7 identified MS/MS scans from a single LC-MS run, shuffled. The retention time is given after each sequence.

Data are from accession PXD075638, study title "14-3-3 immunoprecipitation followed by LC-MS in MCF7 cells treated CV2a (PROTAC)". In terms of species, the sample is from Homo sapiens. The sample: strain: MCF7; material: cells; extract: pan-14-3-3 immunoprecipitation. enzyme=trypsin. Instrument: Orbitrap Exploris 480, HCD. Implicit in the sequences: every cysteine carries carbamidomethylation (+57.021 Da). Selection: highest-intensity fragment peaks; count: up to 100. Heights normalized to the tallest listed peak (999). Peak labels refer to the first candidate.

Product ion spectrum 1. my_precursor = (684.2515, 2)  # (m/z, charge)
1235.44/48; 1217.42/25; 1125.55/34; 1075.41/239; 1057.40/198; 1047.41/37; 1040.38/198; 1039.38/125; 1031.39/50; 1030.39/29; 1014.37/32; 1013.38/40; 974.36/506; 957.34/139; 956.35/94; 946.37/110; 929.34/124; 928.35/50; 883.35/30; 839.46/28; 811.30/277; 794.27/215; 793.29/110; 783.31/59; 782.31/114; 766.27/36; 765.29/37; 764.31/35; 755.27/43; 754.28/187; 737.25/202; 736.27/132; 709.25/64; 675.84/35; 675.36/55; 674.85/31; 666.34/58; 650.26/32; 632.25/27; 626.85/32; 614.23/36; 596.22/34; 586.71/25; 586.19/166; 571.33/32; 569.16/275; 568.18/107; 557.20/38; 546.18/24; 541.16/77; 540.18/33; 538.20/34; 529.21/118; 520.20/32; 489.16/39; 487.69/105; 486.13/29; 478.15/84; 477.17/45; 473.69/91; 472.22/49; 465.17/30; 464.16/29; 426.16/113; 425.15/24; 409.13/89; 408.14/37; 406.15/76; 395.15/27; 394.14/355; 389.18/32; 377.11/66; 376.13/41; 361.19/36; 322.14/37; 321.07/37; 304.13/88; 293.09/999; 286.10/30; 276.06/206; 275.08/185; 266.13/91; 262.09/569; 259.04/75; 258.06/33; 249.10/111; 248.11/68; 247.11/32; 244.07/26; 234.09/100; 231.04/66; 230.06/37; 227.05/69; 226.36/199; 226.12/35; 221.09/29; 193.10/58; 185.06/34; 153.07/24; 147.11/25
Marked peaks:
293.09,y2
394.14,y3
557.20,y4
614.23,y5
782.31,y7
266.13,b2
426.16,b3
586.19,b4
754.28,b6
811.30,b7
406.15,b7++
974.36,b8
487.69,b8++
1075.41,b9
1235.44,b10
275.08,y2-H2O
276.06,y2-NH3
376.13,y3-H2O
377.11,y3-NH3
540.18,y4-NH3
596.22,y5-H2O
764.31,y7-H2O
765.29,y7-NH3
248.11,b2-H2O
249.10,b2-NH3
408.14,b3-H2O
409.13,b3-NH3
568.18,b4-H2O
569.16,b4-NH3
736.27,b6-H2O
737.25,b6-NH3
793.29,b7-H2O
794.27,b7-NH3
956.35,b8-H2O
957.34,b8-NH3
1057.40,b9-H2O
529.21,b9-H2O++
1217.42,b10-H2O
783.31,a7
946.37,a8
1047.41,a9
193.10,GY-CO internal
221.09,GY internal
226.12,PAG internal
234.09,TC-CO internal
262.09,TC internal
304.13,GYT-H2O internal
321.07,CC internal
322.14,GYT internal
389.18,PAGY internal
489.16,CCPA internal
650.26,PAGYTC internal
Call: QHCCPAGYTCN (prob. 0.99)
Eluted at 13.4 min

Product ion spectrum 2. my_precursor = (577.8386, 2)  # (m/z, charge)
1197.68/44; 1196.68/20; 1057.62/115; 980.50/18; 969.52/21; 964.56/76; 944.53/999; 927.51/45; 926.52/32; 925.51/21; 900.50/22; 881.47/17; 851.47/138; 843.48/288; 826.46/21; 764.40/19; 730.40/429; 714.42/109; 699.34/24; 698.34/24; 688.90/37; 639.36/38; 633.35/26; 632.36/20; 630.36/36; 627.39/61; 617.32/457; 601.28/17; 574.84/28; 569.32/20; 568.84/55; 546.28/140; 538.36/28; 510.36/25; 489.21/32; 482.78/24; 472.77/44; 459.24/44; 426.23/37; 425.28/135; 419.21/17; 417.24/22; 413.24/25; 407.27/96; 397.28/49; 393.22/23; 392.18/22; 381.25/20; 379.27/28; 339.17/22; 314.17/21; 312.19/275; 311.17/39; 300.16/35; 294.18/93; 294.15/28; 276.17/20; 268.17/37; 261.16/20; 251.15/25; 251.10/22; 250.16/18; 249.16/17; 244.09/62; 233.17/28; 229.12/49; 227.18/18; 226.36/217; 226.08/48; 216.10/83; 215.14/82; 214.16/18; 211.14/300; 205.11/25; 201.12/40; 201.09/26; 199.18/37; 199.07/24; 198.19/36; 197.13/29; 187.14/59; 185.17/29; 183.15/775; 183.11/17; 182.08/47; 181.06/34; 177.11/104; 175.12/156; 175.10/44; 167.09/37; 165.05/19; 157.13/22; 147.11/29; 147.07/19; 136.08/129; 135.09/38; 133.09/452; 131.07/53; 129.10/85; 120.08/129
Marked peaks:
175.12,y1
459.24,y3
546.28,y4
617.32,y5
730.40,y6
944.53,y8
472.77,y8++
1057.62,y9
211.14,b2
312.19,b3
425.28,b4
538.36,b5
300.16,y5-H2O++
826.46,y7-NH3
413.24,y7-H2O++
926.52,y8-H2O
927.51,y8-NH3
294.18,b3-H2O
407.27,b4-H2O
183.15,a2
397.28,a4
568.84,precursor-H2O++
569.32,precursor-NH3++
187.14,IT-CO internal
197.13,IT-H2O internal
199.18,LI-CO internal
215.14,IT internal
227.18,LI internal
120.08,Imm-F
Call: PITLIASFHR (prob. 0.99)
Eluted at 76.8 min

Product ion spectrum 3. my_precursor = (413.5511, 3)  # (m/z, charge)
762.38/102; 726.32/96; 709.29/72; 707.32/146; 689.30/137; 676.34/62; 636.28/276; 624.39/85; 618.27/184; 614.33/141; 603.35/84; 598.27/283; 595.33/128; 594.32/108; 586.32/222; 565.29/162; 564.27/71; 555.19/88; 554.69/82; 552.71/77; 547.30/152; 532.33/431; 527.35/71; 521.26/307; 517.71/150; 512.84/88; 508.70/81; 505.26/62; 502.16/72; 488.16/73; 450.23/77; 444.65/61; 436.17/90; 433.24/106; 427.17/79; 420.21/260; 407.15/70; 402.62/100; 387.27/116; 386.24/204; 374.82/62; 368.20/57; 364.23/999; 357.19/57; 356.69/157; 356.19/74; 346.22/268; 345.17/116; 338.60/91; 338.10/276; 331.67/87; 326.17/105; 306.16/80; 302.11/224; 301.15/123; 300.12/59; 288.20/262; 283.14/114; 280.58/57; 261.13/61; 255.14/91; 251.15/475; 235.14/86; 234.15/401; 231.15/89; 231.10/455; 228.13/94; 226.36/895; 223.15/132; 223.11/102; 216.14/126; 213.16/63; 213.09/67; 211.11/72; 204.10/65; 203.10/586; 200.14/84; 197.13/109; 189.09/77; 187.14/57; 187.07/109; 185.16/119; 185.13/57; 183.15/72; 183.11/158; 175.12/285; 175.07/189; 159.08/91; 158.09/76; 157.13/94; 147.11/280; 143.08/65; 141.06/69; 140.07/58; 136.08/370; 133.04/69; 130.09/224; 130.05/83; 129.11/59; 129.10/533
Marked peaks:
147.11,y1
234.15,y2
420.21,y4
521.26,y5
261.13,y5++
636.28,y6
707.32,y7
251.15,b2
364.23,b3
231.15,b4++
532.33,b5
603.35,b6
129.10,y1-H2O
130.09,y1-NH3
216.14,y2-H2O
345.17,y3-H2O
618.27,y6-H2O
689.30,y7-H2O
346.22,b3-H2O
223.15,a2
Call: HLIPAAN[Deamidated]TGESK (prob. 0.99)
Eluted at 17.9 min

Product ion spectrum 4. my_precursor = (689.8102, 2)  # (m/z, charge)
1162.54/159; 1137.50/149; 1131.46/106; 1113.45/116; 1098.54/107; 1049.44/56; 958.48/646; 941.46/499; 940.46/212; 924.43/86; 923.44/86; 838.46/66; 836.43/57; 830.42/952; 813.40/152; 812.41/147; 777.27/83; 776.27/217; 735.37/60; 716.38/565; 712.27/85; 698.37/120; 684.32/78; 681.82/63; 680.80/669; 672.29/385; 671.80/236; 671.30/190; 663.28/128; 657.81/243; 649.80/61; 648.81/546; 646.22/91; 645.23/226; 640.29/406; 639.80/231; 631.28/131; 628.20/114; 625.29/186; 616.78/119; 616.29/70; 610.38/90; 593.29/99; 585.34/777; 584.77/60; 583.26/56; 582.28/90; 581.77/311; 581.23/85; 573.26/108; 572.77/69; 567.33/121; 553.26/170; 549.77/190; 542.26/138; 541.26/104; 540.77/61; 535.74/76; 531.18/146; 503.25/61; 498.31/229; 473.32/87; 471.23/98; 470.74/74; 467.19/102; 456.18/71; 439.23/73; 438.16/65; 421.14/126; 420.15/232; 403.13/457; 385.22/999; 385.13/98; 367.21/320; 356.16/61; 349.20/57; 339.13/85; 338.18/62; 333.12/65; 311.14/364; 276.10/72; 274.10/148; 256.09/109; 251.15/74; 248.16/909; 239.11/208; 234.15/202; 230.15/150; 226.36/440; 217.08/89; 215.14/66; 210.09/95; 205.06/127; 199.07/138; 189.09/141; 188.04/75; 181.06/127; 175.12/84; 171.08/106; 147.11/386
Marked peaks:
147.11,y1
248.16,y2
385.22,y3
498.31,y4
585.34,y5
716.38,y6
830.42,y7
958.48,y8
553.26,y9++
1162.54,y10
581.77,y10++
625.29,y11++
217.08,b2
274.10,b3
421.14,b4
1131.46,b10
230.15,y2-H2O
367.21,y3-H2O
698.37,y6-H2O
812.41,y7-H2O
813.40,y7-NH3
940.46,y8-H2O
941.46,y8-NH3
470.74,y8-H2O++
471.23,y8-NH3++
1098.54,y10-CH4SO
549.77,y10-CH4SO++
572.77,y10-H2O++
573.26,y10-NH3++
593.29,y11-CH4SO++
616.29,y11-H2O++
199.07,b2-H2O
256.09,b3-H2O
403.13,b4-H2O
531.18,b5-H2O
645.23,b6-H2O
646.22,b6-NH3
776.27,b7-H2O
1113.45,b10-H2O
189.09,a2
657.81,precursor-CH4SO++
680.80,precursor-H2O++
205.06,GM[Oxidation] internal
239.11,HT internal
251.15,IH internal
276.10,M[Oxidation]Q internal
333.12,GM[Oxidation]Q internal
338.18,SIH internal
420.15,SGM[Oxidation]Q internal
439.23,SIHT internal
Call: ESGM[Oxidation]QNMSIHTK (prob. 0.99)
Eluted at 15.5 min

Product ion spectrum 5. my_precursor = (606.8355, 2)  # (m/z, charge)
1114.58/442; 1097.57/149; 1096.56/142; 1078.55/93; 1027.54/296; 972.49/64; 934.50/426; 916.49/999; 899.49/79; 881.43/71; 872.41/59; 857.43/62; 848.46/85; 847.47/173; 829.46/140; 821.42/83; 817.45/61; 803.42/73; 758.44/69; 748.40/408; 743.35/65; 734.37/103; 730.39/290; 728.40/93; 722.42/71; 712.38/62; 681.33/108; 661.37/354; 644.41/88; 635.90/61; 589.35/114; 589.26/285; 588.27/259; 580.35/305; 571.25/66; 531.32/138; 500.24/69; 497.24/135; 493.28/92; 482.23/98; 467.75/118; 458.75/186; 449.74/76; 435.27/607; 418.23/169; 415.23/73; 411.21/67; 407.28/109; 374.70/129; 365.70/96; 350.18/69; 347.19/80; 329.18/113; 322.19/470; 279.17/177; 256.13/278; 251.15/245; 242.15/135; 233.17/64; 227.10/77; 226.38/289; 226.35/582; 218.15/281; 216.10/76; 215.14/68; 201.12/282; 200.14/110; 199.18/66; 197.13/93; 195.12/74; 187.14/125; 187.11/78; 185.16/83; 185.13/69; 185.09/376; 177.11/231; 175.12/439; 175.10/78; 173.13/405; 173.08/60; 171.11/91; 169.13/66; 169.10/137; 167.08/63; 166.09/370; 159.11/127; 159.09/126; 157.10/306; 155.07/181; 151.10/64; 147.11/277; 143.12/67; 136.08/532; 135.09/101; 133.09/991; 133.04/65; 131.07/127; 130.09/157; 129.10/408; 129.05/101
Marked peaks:
166.09,y1
279.17,y2
251.15,b2
322.19,b3
435.27,b4
661.37,b6
748.40,b7
374.70,b7++
847.47,b8
934.50,b9
467.75,b9++
730.39,b7-H2O
365.70,b7-H2O++
829.46,b8-H2O
415.23,b8-H2O++
916.49,b9-H2O
458.75,b9-H2O++
407.28,a4
500.24,PESVS internal
Call: IHALPESVSIF (prob. 0.99)
Eluted at 64.7 min

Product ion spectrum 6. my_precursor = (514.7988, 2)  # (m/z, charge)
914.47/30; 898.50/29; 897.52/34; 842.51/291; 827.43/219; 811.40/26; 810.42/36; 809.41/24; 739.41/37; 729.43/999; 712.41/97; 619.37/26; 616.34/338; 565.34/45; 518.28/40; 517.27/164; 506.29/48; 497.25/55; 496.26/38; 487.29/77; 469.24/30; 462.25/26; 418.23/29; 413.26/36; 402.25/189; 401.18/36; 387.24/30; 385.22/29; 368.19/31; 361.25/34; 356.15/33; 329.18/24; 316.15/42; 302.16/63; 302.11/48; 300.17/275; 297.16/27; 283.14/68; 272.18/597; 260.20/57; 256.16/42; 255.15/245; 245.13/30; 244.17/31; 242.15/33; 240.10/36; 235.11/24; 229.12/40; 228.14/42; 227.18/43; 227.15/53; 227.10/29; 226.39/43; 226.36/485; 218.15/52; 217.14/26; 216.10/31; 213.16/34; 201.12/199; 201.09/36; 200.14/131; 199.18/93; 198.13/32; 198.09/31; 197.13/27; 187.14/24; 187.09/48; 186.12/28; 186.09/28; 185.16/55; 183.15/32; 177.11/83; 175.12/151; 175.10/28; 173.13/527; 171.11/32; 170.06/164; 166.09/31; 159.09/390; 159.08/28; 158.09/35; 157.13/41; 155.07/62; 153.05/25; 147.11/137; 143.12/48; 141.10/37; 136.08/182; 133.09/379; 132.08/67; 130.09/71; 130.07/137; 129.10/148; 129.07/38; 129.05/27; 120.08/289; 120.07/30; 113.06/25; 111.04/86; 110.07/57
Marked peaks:
175.12,y1
402.25,y3
517.27,y4
616.34,y5
729.43,y6
842.51,y7
300.17,b2
413.26,b3
158.09,y1-NH3
385.22,y3-NH3
272.18,a2
159.09,Imm-W
Call: WLLVDLNR (prob. 0.99)
Eluted at 67.8 min

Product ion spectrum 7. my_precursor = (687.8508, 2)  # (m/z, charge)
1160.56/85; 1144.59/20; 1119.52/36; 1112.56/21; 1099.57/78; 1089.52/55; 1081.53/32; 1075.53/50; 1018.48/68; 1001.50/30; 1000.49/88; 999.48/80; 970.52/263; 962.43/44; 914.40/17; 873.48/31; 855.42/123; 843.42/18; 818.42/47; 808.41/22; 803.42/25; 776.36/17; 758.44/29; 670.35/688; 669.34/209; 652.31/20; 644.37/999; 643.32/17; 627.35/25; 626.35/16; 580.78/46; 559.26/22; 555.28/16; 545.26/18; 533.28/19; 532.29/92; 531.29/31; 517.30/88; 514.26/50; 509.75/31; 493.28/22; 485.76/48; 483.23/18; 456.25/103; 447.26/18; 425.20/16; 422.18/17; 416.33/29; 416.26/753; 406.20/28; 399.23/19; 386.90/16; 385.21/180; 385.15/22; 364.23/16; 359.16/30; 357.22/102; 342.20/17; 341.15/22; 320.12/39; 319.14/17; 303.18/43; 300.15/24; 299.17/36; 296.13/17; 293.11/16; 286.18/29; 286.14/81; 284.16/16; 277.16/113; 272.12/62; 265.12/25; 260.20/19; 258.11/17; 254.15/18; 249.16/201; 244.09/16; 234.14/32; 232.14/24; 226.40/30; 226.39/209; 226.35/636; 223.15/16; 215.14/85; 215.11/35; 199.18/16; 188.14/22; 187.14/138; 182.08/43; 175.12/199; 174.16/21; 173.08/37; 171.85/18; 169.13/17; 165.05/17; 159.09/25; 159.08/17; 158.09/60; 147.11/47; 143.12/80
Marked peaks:
175.12,y1
532.29,y5
669.34,y6
855.42,y7
1018.48,y8
509.75,y8++
1089.52,y9
545.26,y9++
1160.56,y10
580.78,y10++
215.14,b2
357.22,b4
843.42,b7
158.09,y1-NH3
652.31,y6-NH3
1000.49,y8-H2O
187.14,a2
159.09,Imm-W
Call: TIAAYWHGTQAR (prob. 0.98)
Eluted at 48.0 min